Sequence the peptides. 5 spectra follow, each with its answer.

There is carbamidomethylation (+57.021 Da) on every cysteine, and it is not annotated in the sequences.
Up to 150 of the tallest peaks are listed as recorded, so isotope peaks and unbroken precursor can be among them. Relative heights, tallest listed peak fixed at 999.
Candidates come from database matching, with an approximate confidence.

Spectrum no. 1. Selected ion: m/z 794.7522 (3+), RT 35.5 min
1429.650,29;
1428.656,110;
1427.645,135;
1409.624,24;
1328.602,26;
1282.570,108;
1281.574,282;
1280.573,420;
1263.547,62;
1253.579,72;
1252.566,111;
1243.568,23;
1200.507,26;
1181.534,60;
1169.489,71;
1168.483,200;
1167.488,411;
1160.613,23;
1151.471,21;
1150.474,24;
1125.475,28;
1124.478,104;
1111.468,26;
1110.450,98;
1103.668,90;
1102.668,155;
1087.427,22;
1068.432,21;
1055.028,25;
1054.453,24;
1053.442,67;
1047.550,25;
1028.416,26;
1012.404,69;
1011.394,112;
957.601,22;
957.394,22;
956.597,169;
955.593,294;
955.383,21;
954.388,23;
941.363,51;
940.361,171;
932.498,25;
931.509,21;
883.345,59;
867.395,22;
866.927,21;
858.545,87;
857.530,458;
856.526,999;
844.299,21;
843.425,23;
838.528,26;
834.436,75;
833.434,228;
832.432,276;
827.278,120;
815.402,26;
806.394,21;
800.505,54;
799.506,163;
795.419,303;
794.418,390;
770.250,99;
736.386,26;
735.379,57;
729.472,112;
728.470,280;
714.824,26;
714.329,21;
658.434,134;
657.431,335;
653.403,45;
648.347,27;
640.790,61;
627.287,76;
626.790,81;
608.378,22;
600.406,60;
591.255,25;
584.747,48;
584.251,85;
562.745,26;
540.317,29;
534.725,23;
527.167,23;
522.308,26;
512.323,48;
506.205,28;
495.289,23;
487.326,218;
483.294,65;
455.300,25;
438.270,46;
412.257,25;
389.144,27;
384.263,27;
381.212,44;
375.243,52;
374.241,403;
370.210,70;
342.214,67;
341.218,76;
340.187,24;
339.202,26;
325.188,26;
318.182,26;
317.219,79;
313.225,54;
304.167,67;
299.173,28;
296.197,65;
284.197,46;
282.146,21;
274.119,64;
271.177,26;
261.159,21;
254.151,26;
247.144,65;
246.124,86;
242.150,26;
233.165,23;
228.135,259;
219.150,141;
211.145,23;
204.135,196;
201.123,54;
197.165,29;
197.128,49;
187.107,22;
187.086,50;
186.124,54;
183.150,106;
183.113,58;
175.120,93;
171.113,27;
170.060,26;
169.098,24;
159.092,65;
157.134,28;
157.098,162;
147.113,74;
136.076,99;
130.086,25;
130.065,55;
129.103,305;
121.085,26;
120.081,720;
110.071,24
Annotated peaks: 147.113 y1+, 204.135 y2+, 317.219 y3+, 374.241 y4+, 487.326 y5+, 600.406 y6+, 657.431 y7+, 728.470 y8+, 799.506 y9+, 856.526 y10+, 955.593 y11+, 1102.668 y12+, 608.378 y13++, 157.098 b2+, 228.135 b3+, 341.218 b4+, 1167.488 b12+, 584.251 b12++, 1280.573 b13+, 640.790 b13++, 1427.645 b14+, 714.329 b14++, 130.086 y1-NH3+, 186.124 y2-H2O+, 187.107 y2-NH3+, 1150.474 b12-NH3+, 1263.547 b13-NH3+, 1409.624 b14-H2O+, 129.103 a2+, 313.225 a4+, 171.113 VA internal, 219.150 FV-CO internal, 233.165 LF-CO internal, 242.150 ALG internal, 247.144 FV internal, 261.159 LF internal, 284.197 VAL internal, 299.173 VGAA internal, 304.167 FVG internal, 318.182 GLF internal, 110.071 imm H, 120.081 imm F, 121.085 imm F isotope, 375.243 y4+ isotope, 658.434 y7+ isotope, 714.824 b14++ isotope, 729.472 y8+ isotope, 800.505 y9+ isotope, 857.530 y10+ isotope, 956.597 y11+ isotope, 957.601 y11+ 2nd isotope, 1103.668 y12+ isotope, 1151.471 b12-NH3+ isotope, 1168.483 b12+ isotope, 1169.489 b12+ 2nd isotope, 1281.574 b13+ isotope, 1282.570 b13+ 2nd isotope, 1428.656 b14+ isotope, 1429.650 b14+ 2nd isotope
Best candidate: GVALGCGHDNEGLFVGAAGLLGLGK
How sure: secure
Could also be: none found
Modifications: only the fixed ones | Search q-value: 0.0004 | Stretches of unproven order: G1-V2, G5-G12

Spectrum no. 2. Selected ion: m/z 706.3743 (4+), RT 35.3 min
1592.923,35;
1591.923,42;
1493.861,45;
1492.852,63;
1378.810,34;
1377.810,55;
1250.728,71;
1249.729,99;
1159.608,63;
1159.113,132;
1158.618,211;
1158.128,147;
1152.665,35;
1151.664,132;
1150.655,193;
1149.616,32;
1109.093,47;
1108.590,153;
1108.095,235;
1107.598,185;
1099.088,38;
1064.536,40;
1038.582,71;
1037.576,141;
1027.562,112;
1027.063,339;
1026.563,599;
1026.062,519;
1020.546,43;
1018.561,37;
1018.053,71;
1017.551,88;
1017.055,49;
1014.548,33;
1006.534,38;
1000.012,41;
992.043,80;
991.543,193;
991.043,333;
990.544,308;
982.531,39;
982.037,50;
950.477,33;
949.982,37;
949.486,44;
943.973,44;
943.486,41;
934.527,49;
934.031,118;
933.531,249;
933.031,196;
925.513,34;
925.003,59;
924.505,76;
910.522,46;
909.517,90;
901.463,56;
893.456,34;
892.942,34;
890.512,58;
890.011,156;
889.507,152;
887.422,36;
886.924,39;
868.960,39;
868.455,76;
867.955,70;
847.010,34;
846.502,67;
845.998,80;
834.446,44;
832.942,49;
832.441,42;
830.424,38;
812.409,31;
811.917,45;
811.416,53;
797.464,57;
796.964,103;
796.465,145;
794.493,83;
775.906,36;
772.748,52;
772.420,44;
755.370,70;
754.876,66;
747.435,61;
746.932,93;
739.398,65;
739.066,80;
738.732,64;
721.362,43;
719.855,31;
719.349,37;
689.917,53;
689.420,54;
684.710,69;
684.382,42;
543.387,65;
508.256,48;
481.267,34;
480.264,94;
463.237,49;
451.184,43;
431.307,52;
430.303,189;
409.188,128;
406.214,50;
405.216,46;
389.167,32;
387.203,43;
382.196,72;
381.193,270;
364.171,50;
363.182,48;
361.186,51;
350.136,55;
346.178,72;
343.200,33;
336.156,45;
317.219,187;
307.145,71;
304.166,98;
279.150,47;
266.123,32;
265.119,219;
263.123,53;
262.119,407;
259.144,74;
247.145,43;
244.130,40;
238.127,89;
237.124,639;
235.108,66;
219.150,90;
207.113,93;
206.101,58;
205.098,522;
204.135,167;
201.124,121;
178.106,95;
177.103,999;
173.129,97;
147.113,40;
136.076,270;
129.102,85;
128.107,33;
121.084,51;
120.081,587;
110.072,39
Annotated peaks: 147.113 y1+, 204.135 y2+, 317.219 y3+, 430.303 y4+, 543.387 y5+, 794.493 y7+, 909.517 y8+, 1037.576 y9+, 1150.655 y10+, 1249.729 y11+, 689.420 y12++, 1492.852 y13+, 746.932 y13++, 1591.923 y14+, 796.465 y14++, 845.998 y15++, 889.507 y16++, 933.031 y17++, 990.544 y18++, 1026.062 y19++, 684.382 y19+++, 1107.598 y20++, 738.732 y20+++, 1158.128 y21++, 772.420 y21+++, 205.098 b2+, 262.119 b3+, 409.188 b4+, 508.256 b5+, 893.456 b17++, 129.102 y1-H2O+, 1020.546 y9-NH3+, 982.037 y18-NH3++, 1017.055 y19-H2O++, 1017.551 y19-NH3++, 1099.088 y20-NH3++, 177.103 a2+, 381.193 a4+, 480.264 a5+, 173.129 VT-CO internal, 201.124 VT internal, 207.113 YA-CO internal, 219.150 FV-CO internal, 235.108 YA internal, 237.124 TY-CO internal, 244.130 DK internal, 247.145 FV internal, 265.119 TY internal, 304.166 GFV internal, 336.156 TYA internal, 343.200 VDK internal, 350.136 YAD internal, 389.167 DSSV internal, 405.216 GFVT internal, 451.184 TYAD internal, 110.072 imm H, 120.081 imm F, 136.076 imm Y, 121.084 imm F isotope, 178.106 a2+ isotope, 206.101 b2+ isotope, 238.127 TY-CO internal isotope, 263.123 b3+ isotope, 266.123 TY internal isotope, 382.196 a4+ isotope, 431.307 y4+ isotope, 481.267 a5+ isotope, 689.917 y12++ isotope, 739.066 y20+++ isotope, 739.398 y20+++ 2nd isotope, 747.435 y13++ isotope, 772.748 y21+++ isotope, 796.964 y14++ isotope, 797.464 y14++ 2nd isotope, 846.502 y15++ isotope, 847.010 y15++ 2nd isotope, 890.011 y16++ isotope, 890.512 y16++ 2nd isotope, 910.522 y8+ isotope, 933.531 y17++ isotope, 934.031 y17++ 2nd isotope, 934.527 y17++ 3rd isotope, 982.531 y18-NH3++ isotope, 991.043 y18++ isotope, 991.543 y18++ 2nd isotope, 992.043 y18++ 3rd isotope, 1018.053 y19-NH3++ isotope, 1018.561 y19-NH3++ 2nd isotope, 1026.563 y19++ isotope, 1027.063 y19++ 2nd isotope, 1027.562 y19++ 3rd isotope, 1038.582 y9+ isotope, 1108.095 y20++ isotope, 1108.590 y20++ 2nd isotope, 1109.093 y20++ 3rd isotope, 1151.664 y10+ isotope, 1152.665 y10+ 2nd isotope, 1250.728 y11+ isotope, 1493.861 y13+ isotope, 1592.923 y14+ isotope
Best candidate: GFGFVTYADSSVVDKVIQDNHIIIGK
How sure: secure
Could also be: none found
Modifications: none | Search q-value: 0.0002 | Stretches of unproven order: G1-F2, N20-H21

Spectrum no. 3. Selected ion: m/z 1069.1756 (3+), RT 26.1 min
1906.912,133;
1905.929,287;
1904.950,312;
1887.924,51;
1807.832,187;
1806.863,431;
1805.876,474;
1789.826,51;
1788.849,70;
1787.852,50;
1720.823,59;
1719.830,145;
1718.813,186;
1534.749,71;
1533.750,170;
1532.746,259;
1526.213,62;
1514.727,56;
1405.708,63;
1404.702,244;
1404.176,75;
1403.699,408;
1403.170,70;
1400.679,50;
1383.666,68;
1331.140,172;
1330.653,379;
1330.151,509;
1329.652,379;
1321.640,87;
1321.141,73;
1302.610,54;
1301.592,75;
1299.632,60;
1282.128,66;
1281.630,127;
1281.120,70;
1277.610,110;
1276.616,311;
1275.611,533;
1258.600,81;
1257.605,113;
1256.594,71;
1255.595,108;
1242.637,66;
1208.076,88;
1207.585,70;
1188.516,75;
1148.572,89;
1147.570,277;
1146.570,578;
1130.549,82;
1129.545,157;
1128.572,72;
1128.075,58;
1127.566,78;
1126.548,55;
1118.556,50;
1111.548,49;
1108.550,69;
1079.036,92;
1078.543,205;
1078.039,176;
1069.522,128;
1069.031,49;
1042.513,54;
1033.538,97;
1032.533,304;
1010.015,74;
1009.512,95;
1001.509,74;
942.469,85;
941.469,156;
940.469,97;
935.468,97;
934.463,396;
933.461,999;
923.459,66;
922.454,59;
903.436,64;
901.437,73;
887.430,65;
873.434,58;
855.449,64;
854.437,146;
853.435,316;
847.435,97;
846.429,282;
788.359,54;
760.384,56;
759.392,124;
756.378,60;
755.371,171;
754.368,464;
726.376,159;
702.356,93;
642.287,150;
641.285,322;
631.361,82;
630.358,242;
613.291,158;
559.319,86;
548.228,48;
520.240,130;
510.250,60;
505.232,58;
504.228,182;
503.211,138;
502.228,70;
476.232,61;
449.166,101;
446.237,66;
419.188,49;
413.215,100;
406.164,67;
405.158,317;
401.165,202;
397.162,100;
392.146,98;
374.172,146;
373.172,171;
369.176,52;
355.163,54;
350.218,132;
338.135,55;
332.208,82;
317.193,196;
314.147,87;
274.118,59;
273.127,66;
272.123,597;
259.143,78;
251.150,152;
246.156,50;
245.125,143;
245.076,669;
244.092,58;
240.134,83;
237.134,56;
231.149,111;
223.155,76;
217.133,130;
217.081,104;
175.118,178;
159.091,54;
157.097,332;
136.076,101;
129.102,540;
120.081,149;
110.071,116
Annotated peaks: 175.118 y1+, 246.156 y2+, 317.193 y3+, 446.237 y4+, 559.319 y5+, 630.358 y6+, 759.392 y7+, 846.429 y8+, 933.461 y9+, 1032.533 y10+, 1146.570 y11+, 1275.611 y12+, 1403.699 y13+, 702.356 y13++, 1532.746 y14+, 1718.813 y15+, 1805.876 y16+, 903.436 y16++, 1904.950 y17+, 1009.512 y18++, 1078.039 y19++, 1127.566 y20++, 1207.585 y21++, 1281.120 y22++, 1329.652 y23++, 1403.170 y24++, 157.097 b2+, 272.123 b3+, 401.165 b4+, 548.228 b5+, 1188.516 b10+, 1301.592 b11+, 1400.679 b12+, 1129.545 y11-NH3+, 1257.605 y12-H2O+, 1514.727 y14-H2O+, 1787.852 y16-H2O+, 1788.849 y16-NH3+, 1887.924 y17-NH3+, 1118.556 y20-H2O++, 1321.141 y23-NH3++, 129.102 a2+, 373.172 a4+, 520.240 a5+, 217.081 SE internal, 217.133 FP-CO internal, 223.155 HL-CO internal, 237.134 VH internal, 244.092 EN internal, 245.076 DE internal, 245.125 FP internal, 251.150 HL internal, 274.118 SW internal, 350.218 VHL internal, 374.172 EFP internal, 392.146 DEF internal, 397.162 CVH internal, 405.158 PFC internal, 502.228 VSWE internal, 504.228 PFCV internal, 510.250 CVHL internal, 641.285 PFCVH internal, 754.368 PFCVHL internal, 110.071 imm H, 120.081 imm F, 159.091 imm W, 273.127 b3+ isotope, 406.164 PFC internal isotope, 505.232 PFCV internal isotope, 631.361 y6+ isotope, 642.287 PFCVH internal isotope, 755.371 PFCVHL internal isotope, 756.378 PFCVHL internal 2nd isotope, 847.435 y8+ isotope, 934.463 y9+ isotope, 935.468 y9+ 2nd isotope, 1010.015 y18++ isotope, 1033.538 y10+ isotope, 1078.543 y19++ isotope, 1079.036 y19++ 2nd isotope, 1128.075 y20++ isotope, 1128.572 y20++ 2nd isotope, 1130.549 y11-NH3+ isotope, 1147.570 y11+ isotope, 1148.572 y11+ 2nd isotope, 1258.600 y12-H2O+ isotope, 1276.616 y12+ isotope, 1277.610 y12+ 2nd isotope, 1281.630 y22++ isotope, 1282.128 y22++ 2nd isotope, 1321.640 y23-NH3++ isotope, 1330.151 y23++ isotope, 1330.653 y23++ 2nd isotope, 1404.702 y13+ isotope, 1405.708 y13+ 2nd isotope, 1533.750 y14+ isotope, 1534.749 y14+ 2nd isotope, 1719.830 y15+ isotope, 1720.823 y15+ 2nd isotope
Best candidate: GVDEFPFCVHLVSWEKENVSSEALEAAR
How sure: secure
Could also be: none found
Modifications: only the fixed ones | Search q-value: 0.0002 | Stretches of unproven order: G1-V2

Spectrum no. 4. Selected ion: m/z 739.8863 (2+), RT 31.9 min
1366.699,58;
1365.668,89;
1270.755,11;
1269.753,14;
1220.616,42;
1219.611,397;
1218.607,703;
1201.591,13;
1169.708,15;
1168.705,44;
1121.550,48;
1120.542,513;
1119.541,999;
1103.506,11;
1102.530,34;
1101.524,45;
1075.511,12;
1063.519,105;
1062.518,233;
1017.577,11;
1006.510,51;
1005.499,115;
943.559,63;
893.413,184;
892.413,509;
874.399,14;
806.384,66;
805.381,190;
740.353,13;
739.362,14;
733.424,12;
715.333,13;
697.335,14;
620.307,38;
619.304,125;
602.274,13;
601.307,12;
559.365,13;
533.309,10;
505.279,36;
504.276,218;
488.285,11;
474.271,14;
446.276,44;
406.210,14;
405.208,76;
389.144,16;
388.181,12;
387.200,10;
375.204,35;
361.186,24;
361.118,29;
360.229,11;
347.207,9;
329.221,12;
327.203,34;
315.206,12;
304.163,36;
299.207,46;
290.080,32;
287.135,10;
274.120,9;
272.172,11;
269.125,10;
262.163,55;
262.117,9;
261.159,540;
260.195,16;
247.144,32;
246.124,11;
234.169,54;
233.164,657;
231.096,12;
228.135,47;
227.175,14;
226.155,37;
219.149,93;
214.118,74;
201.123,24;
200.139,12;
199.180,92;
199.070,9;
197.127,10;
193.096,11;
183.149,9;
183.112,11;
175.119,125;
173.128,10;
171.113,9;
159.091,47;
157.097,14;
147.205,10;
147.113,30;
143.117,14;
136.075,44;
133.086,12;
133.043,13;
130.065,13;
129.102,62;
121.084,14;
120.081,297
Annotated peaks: 175.119 y1+, 304.163 y2+, 405.208 y3+, 504.276 y4+, 619.304 y5+, 805.381 y6+, 892.413 y7+, 1005.499 y8+, 1062.518 y9+, 1119.541 y10+, 1218.607 y11+, 1365.668 y12+, 261.159 b2+, 360.229 b3+, 474.271 b5+, 287.135 y2-NH3+, 387.200 y3-H2O+, 388.181 y3-NH3+, 602.274 y5-NH3+, 874.399 y7-H2O+, 1101.524 y10-H2O+, 1201.591 y11-NH3+, 233.164 a2+, 446.276 a5+, 129.102 VG-CO internal, 143.117 GL-CO internal, 157.097 VG internal, 171.113 GL internal, 173.128 LS-CO internal, 183.112 LS-H2O internal, 201.123 LS internal, 214.118 VGG internal, 219.149 FV-CO internal, 228.135 GGL internal, 231.096 TE internal, 246.124 SW-CO internal, 247.144 FV internal, 274.120 SW internal, 327.203 VGGL internal, 361.186 FVGG internal, 389.144 SWD internal, 120.081 imm F, 159.091 imm W, 121.084 imm F isotope, 234.169 a2+ isotope, 262.163 b2+ isotope, 406.210 y3+ isotope, 505.279 y4+ isotope, 620.307 y5+ isotope, 806.384 y6+ isotope, 893.413 y7+ isotope, 1006.510 y8+ isotope, 1063.519 y9+ isotope, 1102.530 y10-H2O+ isotope, 1120.542 y10+ isotope, 1121.550 y10+ 2nd isotope, 1219.611 y11+ isotope, 1220.616 y11+ 2nd isotope
Best candidate: IFVGGLSWDVTER
How sure: secure
Could also be: none found
Modifications: none | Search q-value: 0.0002 | Stretches of unproven order: none

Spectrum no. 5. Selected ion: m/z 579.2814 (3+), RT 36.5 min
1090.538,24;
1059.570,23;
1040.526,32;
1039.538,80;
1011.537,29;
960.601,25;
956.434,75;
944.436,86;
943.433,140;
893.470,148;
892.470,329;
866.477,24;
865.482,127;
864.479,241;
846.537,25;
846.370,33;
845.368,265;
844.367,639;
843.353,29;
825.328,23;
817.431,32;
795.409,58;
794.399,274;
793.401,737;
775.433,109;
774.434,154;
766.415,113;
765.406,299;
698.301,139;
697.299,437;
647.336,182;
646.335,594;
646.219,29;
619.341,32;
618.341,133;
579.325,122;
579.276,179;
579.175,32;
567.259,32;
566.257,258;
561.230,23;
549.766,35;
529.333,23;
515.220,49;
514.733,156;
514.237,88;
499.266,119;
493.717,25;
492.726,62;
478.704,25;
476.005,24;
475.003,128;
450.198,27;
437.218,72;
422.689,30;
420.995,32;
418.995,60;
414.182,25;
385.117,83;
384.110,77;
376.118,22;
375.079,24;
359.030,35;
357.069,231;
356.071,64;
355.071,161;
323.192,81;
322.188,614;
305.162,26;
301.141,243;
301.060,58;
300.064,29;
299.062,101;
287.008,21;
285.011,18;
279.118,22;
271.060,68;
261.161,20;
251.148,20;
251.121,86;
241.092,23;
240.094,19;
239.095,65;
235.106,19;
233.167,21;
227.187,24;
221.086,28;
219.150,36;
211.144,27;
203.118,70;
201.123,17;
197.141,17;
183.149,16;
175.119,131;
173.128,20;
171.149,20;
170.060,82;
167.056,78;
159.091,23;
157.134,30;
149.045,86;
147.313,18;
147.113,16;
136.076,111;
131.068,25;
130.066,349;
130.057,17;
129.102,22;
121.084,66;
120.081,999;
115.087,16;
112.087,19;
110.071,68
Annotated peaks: 175.119 y1+, 322.188 y2+, 437.218 y3+, 566.257 y4+, 697.299 y5+, 844.367 y6+, 422.689 y6++, 943.433 y7+, 499.266 b5+, 646.335 b6+, 793.401 b7+, 892.470 b8+, 1039.538 b9+, 305.162 y2-NH3+, 618.341 a6+, 765.406 a7+, 864.479 a8+, 1011.537 a9+, 251.121 FM-CO internal, 279.118 FM internal, 376.118 MED internal, 112.087 imm R-NH3, 120.081 imm F, 121.084 imm F isotope, 323.192 y2+ isotope, 567.259 y4+ isotope, 619.341 a6+ isotope, 647.336 b6+ isotope, 698.301 y5+ isotope, 766.415 a7+ isotope, 794.399 b7+ isotope, 795.409 b7+ 2nd isotope, 845.368 y6+ isotope, 846.370 y6+ 2nd isotope, 865.482 a8+ isotope, 893.470 b8+ isotope, 944.436 y7+ isotope
Best candidate: RPSSAFFVFMEDFR
How sure: secure
Could also be: none found
Modifications: none | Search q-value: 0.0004 | Stretches of unproven order: R1-A5

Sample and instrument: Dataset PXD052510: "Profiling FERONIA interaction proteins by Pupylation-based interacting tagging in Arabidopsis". Species: Arabidopsis thaliana. Anti-FLAG immunoprecipitation of pupylated proteins, SDS-PAGE, in-gel trypsin digestion, C18 tip cleanup; Easy-nLC 1200 C18 42-min gradient, Orbitrap Fusion Lumos DDA, label-free quantification in Proteome Discoverer 2.2. Enzyme: trypsin. The peptide ions were fragmented by HCD; the mass spectrometer was Orbitrap Fusion Lumos.